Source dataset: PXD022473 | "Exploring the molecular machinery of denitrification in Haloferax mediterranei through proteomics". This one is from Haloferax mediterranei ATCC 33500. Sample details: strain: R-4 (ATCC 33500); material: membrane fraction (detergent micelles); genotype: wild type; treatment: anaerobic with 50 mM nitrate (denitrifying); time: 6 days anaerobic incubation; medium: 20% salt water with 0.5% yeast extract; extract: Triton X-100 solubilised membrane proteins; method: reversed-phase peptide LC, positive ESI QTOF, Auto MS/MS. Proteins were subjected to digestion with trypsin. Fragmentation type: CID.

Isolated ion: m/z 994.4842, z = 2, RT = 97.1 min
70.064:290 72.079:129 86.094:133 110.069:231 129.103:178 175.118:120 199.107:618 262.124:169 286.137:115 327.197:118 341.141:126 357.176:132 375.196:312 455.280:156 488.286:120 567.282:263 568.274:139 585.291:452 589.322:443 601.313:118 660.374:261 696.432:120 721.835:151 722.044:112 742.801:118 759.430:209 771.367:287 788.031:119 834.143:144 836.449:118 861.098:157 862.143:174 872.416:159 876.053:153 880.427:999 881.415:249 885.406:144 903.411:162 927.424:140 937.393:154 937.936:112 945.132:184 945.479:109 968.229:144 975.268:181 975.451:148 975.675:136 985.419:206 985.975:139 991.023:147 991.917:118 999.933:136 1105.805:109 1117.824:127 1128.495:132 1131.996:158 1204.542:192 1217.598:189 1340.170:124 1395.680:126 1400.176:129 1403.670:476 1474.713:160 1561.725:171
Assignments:
mz,ion
175.118,y1+
375.196,y3+
488.286,y4+
589.322,y5+
660.374,y6+
759.430,y7+
1217.598,y11+
1403.670,y12+
1474.713,y13+
1561.725,y14+
880.427,y16++
937.936,y17++
585.291,b6+
771.367,b7+
567.282,b6-H2O+
985.975,precursor-NH3++
199.107,internal-PT
286.137,internal-PTS
357.176,internal-PTSA
70.064,imm(P)
72.079,imm(V)
86.094,imm(L/I)
Possible peptides: {"LDPTSAWDDDLVATLAER": "secure, 99%"}
Chemical formula: C86H134N22O32; Source protein: Enolase (HFX_2343, I3R720); Protein positions: 167-184; Precursor neutral mass: 1986.954 Da